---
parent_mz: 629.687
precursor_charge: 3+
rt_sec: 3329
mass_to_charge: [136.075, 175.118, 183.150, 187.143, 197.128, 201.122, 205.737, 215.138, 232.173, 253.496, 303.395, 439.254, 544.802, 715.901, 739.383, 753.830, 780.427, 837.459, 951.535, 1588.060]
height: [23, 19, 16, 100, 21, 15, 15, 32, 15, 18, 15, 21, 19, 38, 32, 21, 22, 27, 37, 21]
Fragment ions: 175.118 [y1 +R], 739.383 [y6], 951.535 [y8 +LV], 544.802 [y9++ +H], 715.901 [y12++ +TLQ], 780.427 [y13++ +E], 215.138 [b2 +IT], 197.128 [b2-H2O], 439.254 [b4-H2O], 187.143 [a2]
Sequence: ITLETLQHLVNLAHER (0.90)
Modified residues: none
Elemental formula: C83H139N25O25
Monoisotopic mass: 1886.0374 Da
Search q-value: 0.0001
Source protein: Glucose-6-phosphate isomerase (TGGT1_283780, S7W2U8)
Protein positions: 155-170
Protein's organism: Toxoplasma gondii
Order not fixed by the main ion series: I1-T2, T5-Q7, L9-V10, N11-E15

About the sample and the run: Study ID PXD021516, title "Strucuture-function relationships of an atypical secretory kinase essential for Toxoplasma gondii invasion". Sample species: Toxoplasma gondii GT1. The protease used was trypsin. Instrument used: Q Exactive Plus.